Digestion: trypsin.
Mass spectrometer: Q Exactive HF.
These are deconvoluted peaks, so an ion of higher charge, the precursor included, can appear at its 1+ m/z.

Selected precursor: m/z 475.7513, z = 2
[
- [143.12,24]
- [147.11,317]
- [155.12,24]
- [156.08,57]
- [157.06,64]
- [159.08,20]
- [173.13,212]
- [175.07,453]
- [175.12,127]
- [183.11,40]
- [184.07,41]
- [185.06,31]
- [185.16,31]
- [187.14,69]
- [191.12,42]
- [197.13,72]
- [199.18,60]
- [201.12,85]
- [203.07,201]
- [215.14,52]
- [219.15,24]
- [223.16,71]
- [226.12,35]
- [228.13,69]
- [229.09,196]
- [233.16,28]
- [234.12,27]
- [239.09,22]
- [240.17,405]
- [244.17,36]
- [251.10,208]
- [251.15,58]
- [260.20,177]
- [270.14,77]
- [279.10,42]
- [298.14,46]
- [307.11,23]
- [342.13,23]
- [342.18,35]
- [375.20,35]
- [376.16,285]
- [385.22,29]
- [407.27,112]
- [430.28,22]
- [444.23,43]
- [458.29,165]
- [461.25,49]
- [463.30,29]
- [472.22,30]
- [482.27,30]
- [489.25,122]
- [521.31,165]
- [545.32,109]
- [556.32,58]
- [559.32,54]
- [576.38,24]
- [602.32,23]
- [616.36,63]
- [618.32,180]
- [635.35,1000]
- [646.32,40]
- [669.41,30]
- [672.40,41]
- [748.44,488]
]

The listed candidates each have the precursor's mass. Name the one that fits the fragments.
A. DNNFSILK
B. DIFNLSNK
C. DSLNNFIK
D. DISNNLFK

Option C, DSLNNFIK. Tally of matched b and y ions: 2 for A, 1 for B, 7 for C and 4 for D.

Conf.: secure
Fragment matches:
ion	m/z
y1+	147.11
y2+	260.20
y3+	407.27
y4+	521.31
y5+	635.35
y6+	748.44
b2+	203.07
y5-NH3+	618.32
b2-H2O+	185.06
b3-H2O+	298.14
a2+	175.07
SL-CO internal	173.13
SL-H2O internal	183.11
SL internal	201.12
LN internal	228.13
NN internal	229.09
LNN internal	342.18
NFI internal	375.20
NNF internal	376.16
LNNF internal	489.25